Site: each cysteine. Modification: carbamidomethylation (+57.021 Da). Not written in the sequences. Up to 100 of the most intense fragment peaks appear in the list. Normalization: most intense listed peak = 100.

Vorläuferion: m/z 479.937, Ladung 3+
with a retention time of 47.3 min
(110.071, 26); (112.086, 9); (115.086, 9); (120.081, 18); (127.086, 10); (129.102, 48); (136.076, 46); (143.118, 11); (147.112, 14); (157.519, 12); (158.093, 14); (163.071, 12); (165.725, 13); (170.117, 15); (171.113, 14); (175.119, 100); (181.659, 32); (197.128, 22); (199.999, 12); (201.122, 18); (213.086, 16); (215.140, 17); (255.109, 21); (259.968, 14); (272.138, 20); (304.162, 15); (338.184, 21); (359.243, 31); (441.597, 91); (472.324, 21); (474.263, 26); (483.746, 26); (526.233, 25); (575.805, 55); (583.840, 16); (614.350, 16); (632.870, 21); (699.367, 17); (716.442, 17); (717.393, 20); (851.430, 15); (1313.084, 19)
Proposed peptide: DRDRPPGTAIALR (90%)
Modified residues: none | Molecular formula: C60H104N22O19 | Explained intensity: 45% | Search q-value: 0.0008 | Source protein: Uncharacterized protein (Rv0184, O07428) | Position in protein: 176-188 | Protein's organism: Mycobacterium tuberculosis
Labelled peaks: y(1)-NH3 = 158.093 | y(1) = 175.119 | b(2)-NH3 = 255.109 | b(2) = 272.138 | y(3) = 359.243 | y(12)(3+) = 441.597 | y(4) = 472.324 | p-NH3(3+) = 474.263 | b(9)(2+) = 483.746 | b(4)-NH3 = 526.233 | b(11)(2+) = 575.805 | y(11)(2+) = 583.840

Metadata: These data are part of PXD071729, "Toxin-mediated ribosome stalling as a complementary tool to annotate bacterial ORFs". The material is from Mycobacterium tuberculosis H37Rv. Protease for the digest: trypsin. Instrument for these spectra: Orbitrap Eclipse.